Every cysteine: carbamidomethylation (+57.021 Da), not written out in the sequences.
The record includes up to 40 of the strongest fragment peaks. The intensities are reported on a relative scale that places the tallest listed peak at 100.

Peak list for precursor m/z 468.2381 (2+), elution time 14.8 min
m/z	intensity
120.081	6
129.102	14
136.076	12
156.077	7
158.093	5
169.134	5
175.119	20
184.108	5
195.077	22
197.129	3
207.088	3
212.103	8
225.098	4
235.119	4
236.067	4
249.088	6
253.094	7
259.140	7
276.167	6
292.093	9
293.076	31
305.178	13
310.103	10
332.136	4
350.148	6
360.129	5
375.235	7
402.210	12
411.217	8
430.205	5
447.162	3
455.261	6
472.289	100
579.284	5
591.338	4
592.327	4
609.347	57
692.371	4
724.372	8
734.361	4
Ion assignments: y1 +R 175.119 | y2 +T 276.167 | y3 +V 375.235 | y4 +P 472.289 | y5 +H 609.347 | y5++ 305.178 | y6 +D 724.372 | y7++ +P 411.217 | b2 +NP 212.103 | y1-NH3 158.093 | y2-NH3 259.140 | y4-NH3 455.261 | y5-H2O 591.338 | y5-NH3 592.327 | y7-H2O++ 402.210 | b2-NH3 195.077 | b3-NH3 310.103 | b4-NH3 447.162 | a2 184.108 | internal-PV-CO 169.134 | internal-PV 197.129 | internal-DH-CO 225.098 | internal-HP 235.119 | internal-DH 253.094 | internal-PDH 350.148
Peptide call: NPDHPVTR
Match confidence: 99%
Molecular formula: C39H62N14O13
Monoisotopic mass: 934.4621 Da
Explained intensity: 74%

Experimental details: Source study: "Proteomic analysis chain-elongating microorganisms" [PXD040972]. Sample conditions: organism: Clostridium kluyveri-dominated enrichment culture; material: cell pellet; medium: mineral medium. Protease used: trypsin. Note that the data were acquired on Q Exactive with HCD fragmentation.